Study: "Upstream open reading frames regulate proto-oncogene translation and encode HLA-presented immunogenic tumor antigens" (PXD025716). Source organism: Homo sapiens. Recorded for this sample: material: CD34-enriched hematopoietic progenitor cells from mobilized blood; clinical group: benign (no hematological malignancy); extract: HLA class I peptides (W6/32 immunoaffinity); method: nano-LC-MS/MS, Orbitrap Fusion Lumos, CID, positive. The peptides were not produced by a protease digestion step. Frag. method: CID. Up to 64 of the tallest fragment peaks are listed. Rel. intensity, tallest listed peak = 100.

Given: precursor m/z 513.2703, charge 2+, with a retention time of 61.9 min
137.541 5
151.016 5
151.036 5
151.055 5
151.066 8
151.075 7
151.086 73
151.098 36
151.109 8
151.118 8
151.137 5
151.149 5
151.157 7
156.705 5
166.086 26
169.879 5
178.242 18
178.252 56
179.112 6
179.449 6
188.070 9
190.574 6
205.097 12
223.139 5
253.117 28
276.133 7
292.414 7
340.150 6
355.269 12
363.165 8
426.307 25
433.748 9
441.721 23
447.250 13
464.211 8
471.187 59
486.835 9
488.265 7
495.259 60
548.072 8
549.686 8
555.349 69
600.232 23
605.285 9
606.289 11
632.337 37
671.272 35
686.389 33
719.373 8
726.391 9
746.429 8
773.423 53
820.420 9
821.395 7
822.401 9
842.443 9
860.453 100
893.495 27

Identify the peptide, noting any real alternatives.
KLLAEMSSF [99%]

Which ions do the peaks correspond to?
166.086 is y1; 253.117 is y2; 340.150 is y3; 355.269 is b3; 426.307 is b4; 471.187 is y4; 555.349 is b5; 600.232 is y5; 671.272 is y6; 686.389 is b6; 773.423 is b7; 842.443 is b8-18; 860.453 is b8

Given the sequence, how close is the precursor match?
The error is -0.3 ppm relative to the theoretical m/z of 513.2704.

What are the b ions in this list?
b3, b4, b5, b6, b7 and b8.

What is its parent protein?
Apoptosis inhibitor 5 (API5, Q9BZZ5), residues 288 to 296.